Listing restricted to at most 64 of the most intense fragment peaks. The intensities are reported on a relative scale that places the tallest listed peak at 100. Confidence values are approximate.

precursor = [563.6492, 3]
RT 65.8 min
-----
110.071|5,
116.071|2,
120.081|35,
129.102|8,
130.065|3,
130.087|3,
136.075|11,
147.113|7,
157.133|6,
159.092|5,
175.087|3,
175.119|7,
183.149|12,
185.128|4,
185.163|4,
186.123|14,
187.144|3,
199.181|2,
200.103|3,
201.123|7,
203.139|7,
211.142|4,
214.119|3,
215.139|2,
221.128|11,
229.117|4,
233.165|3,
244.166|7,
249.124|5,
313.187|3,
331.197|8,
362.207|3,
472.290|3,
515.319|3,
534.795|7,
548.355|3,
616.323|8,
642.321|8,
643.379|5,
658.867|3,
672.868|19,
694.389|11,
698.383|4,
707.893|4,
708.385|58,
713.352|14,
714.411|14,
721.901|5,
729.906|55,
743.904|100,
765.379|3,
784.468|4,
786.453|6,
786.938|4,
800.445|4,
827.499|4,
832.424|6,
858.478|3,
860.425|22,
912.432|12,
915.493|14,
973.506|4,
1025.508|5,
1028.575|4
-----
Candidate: RLTPTEVRDYLAAIA 99%
Theoretical neutral mass: 1687.9257 Da
Error: +0.0 ppm
Share of listed intensity explained: 38%
Protein: Proteasome subunit alpha type-2 (Psma2, P49722)
Protein's organism: Mus musculus
Neutral mass: 1687.926 Da
Peak identities:
-----
110.071|5 [?],
116.071|2 [?],
120.081|35 [?],
129.102|8 [?],
130.065|3 [?],
130.087|3 [?],
136.075|11 [Imm-Y],
147.113|7 [?],
157.133|6 [?],
159.092|5 [?],
175.087|3 [?],
175.119|7 [?],
183.149|12 [?],
185.128|4 [y2-H2O],
185.163|4 [?],
186.123|14 [b3 2+],
187.144|3 [?],
199.181|2 [?],
200.103|3 [?],
201.123|7 [?],
203.139|7 [y2],
211.142|4 [?],
214.119|3 [?],
215.139|2 [?],
221.128|11 [?],
229.117|4 [?],
233.165|3 [?],
244.166|7 [?],
249.124|5 [?],
313.187|3 [?],
331.197|8 [?],
362.207|3 [?],
472.290|3 [?],
515.319|3 [?],
534.795|7 [b9 2+],
548.355|3 [?],
616.323|8 [b10 2+],
642.321|8 [?],
643.379|5 [?],
658.867|3 [?],
672.868|19 [b11 2+],
694.389|11 [?],
698.383|4 [b6],
707.893|4 [?],
708.385|58 [b12 2+],
713.352|14 [?],
714.411|14 [?],
721.901|5 [?],
729.906|55 [?],
743.904|100 [b13 2+],
765.379|3 [?],
784.468|4 [?],
786.453|6 [?],
786.938|4 [?],
800.445|4 [b14 2+],
827.499|4 [?],
832.424|6 [?],
858.478|3 [?],
860.425|22 [?],
912.432|12 [?],
915.493|14 [?],
973.506|4 [?],
1025.508|5 [?],
1028.575|4 [?]
-----

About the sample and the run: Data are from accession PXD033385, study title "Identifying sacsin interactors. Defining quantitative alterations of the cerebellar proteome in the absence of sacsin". The study covers Homo sapiens and Mus musculus. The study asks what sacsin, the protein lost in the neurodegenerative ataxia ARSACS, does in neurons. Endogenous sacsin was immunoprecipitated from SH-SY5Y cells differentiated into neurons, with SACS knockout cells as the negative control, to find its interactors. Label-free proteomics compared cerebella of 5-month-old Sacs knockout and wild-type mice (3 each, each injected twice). Recorded for this sample: strain: C57BL/6; material: cerebellum; genotype: wild type; extract: whole tissue lysate (8 M urea); method: Orbitrap Exploris 480. Protein cleavage by trypsin. Ion dissociation was performed by HCD.